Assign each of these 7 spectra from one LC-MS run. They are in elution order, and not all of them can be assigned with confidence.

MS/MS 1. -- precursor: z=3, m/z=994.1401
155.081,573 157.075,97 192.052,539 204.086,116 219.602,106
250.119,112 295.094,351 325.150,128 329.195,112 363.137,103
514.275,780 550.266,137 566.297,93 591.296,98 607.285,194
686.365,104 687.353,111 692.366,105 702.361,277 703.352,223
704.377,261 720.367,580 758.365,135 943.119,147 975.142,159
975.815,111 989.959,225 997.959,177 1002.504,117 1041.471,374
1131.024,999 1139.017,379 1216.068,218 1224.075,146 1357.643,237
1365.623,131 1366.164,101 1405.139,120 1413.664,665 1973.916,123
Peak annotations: 329.195 is y3 +PGR, 514.275 is y5 +GQ, 1041.471 is y11, 989.959 is y21 2+, 1131.024 is y24 2+ +PGQ, 1216.068 is y26 2+ +GL, 1413.664 is y30 2+, 155.081 is b2 +GP, 325.150 is b4 +P[+15.9949]G, 550.266 is b6 +PQ, 607.285 is b7 +G, 720.367 is b8 +L, 1002.504 is b11 +PGQ, 1405.139 is y30-NH3 2+, 250.119 is b3-H2O, 702.361 is b8-H2O, 703.352 is b8-NH3, 566.297 is P[+15.9949]GPQGL internal
Rank 1: GPP[+15.9949]GPQGLPGQPGTAGEPGRDGNPGSDGQPGR, probability 40%

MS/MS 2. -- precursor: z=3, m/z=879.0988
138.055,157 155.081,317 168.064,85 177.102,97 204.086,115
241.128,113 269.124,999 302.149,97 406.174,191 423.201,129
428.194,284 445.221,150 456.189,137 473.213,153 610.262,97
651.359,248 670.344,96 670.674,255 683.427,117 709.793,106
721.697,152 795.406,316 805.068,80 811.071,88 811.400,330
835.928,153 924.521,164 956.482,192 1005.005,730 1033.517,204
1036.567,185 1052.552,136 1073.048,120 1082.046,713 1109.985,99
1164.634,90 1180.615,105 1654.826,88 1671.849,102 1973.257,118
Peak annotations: no assignments
Rank 1: unassigned

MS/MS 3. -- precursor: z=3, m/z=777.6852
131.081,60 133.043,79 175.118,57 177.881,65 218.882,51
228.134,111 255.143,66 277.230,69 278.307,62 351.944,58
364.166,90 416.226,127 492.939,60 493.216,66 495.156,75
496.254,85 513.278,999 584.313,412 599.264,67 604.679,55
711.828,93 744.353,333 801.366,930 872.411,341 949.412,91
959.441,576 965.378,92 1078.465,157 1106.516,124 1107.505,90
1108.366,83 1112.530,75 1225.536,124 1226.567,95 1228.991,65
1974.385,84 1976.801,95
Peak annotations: 175.118 is y1 +R, 416.226 is y4 +GSP, 513.278 is y5 +P, 584.313 is y6 +A, 744.353 is y7 +C[+57.0215], 801.366 is y8 +G, 872.411 is y9 +A, 959.441 is y10 +S, 1106.516 is y11 +F, 228.134 is b2 +IN, 949.412 is b7, 1078.465 is b8 +E, 1225.536 is b9 +F, 255.143 is y2-NH3, 496.254 is y5-NH3, 364.166 is y7-NH3 2+, 133.043 is imm C(cam)
Rank 1: INNC[+57.0215]K[+57.0215]FDEFFSAGC[+57.0215]APGSPR, probability 50%; [+57.0215]-INNC[+57.0215]KFDEFFSAGC[+57.0215]APGSPR, probability 15%; INNC[+57.0215]KFD[+57.0215]EFFSAGC[+57.0215]APGSPR, probability 5%

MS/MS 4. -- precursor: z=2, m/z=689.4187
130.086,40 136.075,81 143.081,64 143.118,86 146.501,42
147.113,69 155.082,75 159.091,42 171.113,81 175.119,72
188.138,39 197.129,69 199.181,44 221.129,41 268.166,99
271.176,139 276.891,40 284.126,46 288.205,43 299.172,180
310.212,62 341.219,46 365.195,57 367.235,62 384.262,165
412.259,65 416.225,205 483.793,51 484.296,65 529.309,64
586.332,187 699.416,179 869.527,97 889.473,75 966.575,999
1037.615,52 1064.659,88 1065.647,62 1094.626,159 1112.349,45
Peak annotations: 175.119 is y1 +R, 416.225 is y4 +PGS, 529.309 is y5 +L, 586.332 is y6 +G, 699.416 is y7 +L, 869.527 is y9 +GI, 966.575 is y10 +P, 483.793 is y10 2+, 1037.615 is y11 +A, 1094.626 is y12 +G, 171.113 is b2 +GL, 341.219 is b4 +LG, 412.259 is b5 +A, 143.118 is a2, 384.262 is a5, 155.082 is PG internal, 268.166 is PGI internal
Rank 1: GLLGAPGILGLPGSR, probability 99%
Calculated monoisotopic mass: 1376.8140 Da | Bonds covered: 10 of 14 | Order not fixed by the main ion series: G1-L2, G7-I8, P12-S14

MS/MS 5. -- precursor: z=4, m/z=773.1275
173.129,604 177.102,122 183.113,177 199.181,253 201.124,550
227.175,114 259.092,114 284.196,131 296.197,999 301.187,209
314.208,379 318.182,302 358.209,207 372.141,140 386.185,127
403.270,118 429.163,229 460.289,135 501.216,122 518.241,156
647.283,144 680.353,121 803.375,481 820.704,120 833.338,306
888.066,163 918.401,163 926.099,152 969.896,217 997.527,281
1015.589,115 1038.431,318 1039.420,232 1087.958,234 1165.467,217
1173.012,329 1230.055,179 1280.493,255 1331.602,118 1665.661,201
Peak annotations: 301.187 is y3 +PGK, 358.209 is y4 +G, 518.241 is y5 +C[+57.0215], 647.283 is y6 +E, 803.375 is y8 +GV, 918.401 is y9 +D, 1165.467 is y11 +SC[+57.0215], 1280.493 is y12 +D, 1665.661 is y15 +PC[+57.0215]K, 833.338 is y15 2+, 969.896 is y17 2+ +C[+57.0215]L, 1038.431 is y18 2+ +H, 1087.958 is y19 2+ +V, 1173.012 is y21 2+ +GL, 1331.602 is y24 2+ +GFL, 888.066 is y24 3+, 201.124 is b2 +IS, 314.208 is b3 +L, 501.216 is y5-NH3, 183.113 is b2-H2O, 296.197 is b3-H2O, 997.527 is b18-NH3 2+, 173.129 is a2, 199.181 is LL-CO internal, 227.175 is LL internal, 284.196 is LLG internal, 318.182 is LGF internal, 386.185 is PC[+57.0215]K internal
Rank 1: ISLLGFLGLVHC[+57.0215]LPC[+57.0215]KDSC[+57.0215]DGVEC[+57.0215]GPGK selected as M+1, probability 99%
Calculated monoisotopic mass: 3087.4650 Da | Bonds covered: 16 of 27 | Order not fixed by the main ion series: I1-S2, G5-L7, G8-L9, C12-L13, P14-K16, S18-C19, G21-V22, P26-K28

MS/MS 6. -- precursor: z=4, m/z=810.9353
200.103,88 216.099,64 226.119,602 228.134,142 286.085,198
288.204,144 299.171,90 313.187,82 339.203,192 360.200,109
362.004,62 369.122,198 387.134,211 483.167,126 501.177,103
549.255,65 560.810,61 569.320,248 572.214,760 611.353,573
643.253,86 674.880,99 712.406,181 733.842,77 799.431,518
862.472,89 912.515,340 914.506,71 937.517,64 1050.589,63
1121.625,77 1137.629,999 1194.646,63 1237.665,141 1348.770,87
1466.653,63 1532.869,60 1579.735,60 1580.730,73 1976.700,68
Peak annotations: 288.204 is y2 +IR, 611.353 is y5 +PPE, 712.406 is y6 +T, 799.431 is y7 +S, 912.515 is y8 +I, 1137.629 is y10 +PQ, 569.320 is y10 2+, 286.085 is b3 +C[+39.9949]AA, 387.134 is b4 +T, 501.177 is b5 +N, 572.214 is b6 +A, 643.253 is b7 +A, 1466.653 is b15, 733.842 is b15 2+, 1579.735 is b16 +L, 560.810 is y10-NH3 2+, 369.122 is b4-H2O, 483.167 is b5-H2O, 200.103 is QA internal, 216.099 is TN internal, 226.119 is PQ internal, 228.134 is VQ internal, 299.171 is VQA internal, 313.187 is QAL internal, 339.203 is LPQ internal, 1580.730 is b16 iso1
Rank 1: C[+39.9949]AATNAAGTTQSHVLLLVQALPQISTPPEIR, probability 40%

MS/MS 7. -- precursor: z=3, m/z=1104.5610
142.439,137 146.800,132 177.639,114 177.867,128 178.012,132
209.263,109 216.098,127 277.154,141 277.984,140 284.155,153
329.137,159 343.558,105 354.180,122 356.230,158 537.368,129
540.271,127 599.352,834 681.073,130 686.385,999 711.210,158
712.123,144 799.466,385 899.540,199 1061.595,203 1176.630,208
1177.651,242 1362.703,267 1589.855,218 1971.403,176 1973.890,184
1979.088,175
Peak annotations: 599.352 is y5, 686.385 is y6 +S, 799.466 is y7 +L, 1061.595 is y9 +YV, 1176.630 is y10 +D, 1362.703 is y11 +W, 1589.855 is y13 +NL, 356.230 is y3-H2O, 216.098 is a3, 354.180 is PQQ internal
Rank 1: GEGFNPAESFVGSISQLNLWDYVLSPQQVK selected as M+2, probability 60%

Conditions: Sample organism: Mus musculus. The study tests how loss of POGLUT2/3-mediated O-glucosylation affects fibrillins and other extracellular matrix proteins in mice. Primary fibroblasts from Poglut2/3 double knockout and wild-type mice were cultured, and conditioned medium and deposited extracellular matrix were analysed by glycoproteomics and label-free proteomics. The proteins underwent trypsin digestion. Instrument = Q Exactive; fragmentation = HCD.